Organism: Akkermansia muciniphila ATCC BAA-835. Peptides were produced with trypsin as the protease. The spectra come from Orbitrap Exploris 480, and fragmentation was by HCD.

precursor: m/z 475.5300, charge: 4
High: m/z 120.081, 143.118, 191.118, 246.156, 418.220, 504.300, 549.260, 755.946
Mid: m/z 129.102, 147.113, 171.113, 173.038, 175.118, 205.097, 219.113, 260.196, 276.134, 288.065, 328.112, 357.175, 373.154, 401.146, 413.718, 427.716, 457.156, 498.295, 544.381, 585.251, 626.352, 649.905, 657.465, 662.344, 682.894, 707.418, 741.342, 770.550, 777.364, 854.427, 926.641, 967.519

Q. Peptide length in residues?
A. Length: 18 residues.

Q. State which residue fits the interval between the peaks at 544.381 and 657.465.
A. The residue matching the gap of 113.084 is leucine or isoleucine (L/I), residue mass 113.084.

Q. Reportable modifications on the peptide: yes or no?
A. Nope.

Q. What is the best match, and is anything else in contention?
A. AFGLPDDEKGVLIGKVLK (99%)

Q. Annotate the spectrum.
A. 147.113 y1 | 260.196 y2 | 544.381 y5 | 657.465 y6 | 770.550 y7 | 926.641 y9 | 649.905 y12^2 | 707.418 y13^2 | 755.946 y14^2 | 504.300 y14^3 | 219.113 b2 | 276.134 b3 | 129.102 y1-18 | 191.118 a2 | 143.118 int. GL-28 | 171.113 int. GL | 205.097 int. FG | 328.112 int. PDD | 457.156 int. PDDE | 585.251 int. PDDEK | 120.081 immonium F

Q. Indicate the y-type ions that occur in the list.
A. y1, y2, y5, y6, y7, y9, y12, y13 and y14.

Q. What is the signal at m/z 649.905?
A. The signal at m/z 649.905 is annotated y12^2: the last 12 residues (DEKGVLIGKVLK), charge 2+.

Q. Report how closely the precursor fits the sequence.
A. The computed m/z is 475.5292; the error is therefore +1.7 ppm.

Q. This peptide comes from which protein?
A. 2-alkenal reductase (Amuc_0669, B2UPX1), residues 271 to 288.